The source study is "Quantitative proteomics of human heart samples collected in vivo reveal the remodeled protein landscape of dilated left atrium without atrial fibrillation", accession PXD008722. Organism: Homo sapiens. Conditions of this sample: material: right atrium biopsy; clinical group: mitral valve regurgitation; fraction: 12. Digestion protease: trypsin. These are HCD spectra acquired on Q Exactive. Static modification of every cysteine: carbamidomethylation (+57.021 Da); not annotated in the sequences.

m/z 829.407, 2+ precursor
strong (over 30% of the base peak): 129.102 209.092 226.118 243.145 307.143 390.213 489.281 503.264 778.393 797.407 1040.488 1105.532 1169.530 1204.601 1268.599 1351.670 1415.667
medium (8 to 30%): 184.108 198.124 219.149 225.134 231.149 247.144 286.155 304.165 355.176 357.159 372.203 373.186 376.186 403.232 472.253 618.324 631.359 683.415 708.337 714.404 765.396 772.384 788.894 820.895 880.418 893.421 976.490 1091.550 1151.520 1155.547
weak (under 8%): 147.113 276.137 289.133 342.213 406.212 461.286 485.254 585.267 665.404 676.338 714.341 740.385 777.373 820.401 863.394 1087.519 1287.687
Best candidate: NKFVEFDM(ox)KPVCK, 99%
PTMs: oxidation on M8
Formula: C74H116N18O21S2
Calculated monoisotopic mass: 1656.8004 Da
Share of listed intensity explained: 85%
Peak assignments:
503.264: y4
129.102: y1-H2O
390.213: b3
243.145: b2
226.118: b2-NH3
1268.599: y10
1169.530: y9
307.143: y2
1351.670: b11
1415.667: y11
1204.601: y10-CH4SO
489.281: b4
797.407: precursor-CH4SO++
1040.488: y8
1105.532: y9-CH4SO
778.393: y6
372.203: b3-H2O
976.490: y8-CH4SO
893.421: y7
373.186: b3-NH3
618.324: b5
820.895: precursor-NH3++
631.359: y5
708.337: y11++
880.418: b7
225.134: b2-H2O
1151.520: y9-H2O
1155.547: b9
772.384: y12++
357.159: internal PVC
765.396: b6
219.149: internal FV-CO
1091.550: b9-CH4SO
376.186: internal FVE
247.144: internal FV
472.253: b4-NH3
276.137: internal M(ox)K
740.385: y12-CH4SO++
485.254: y4-H2O
289.133: y2-H2O
147.113: y1
863.394: b7-NH3
820.401: precursor-H2O++
676.338: b11++
461.286: a4
406.212: y3
585.267: y9++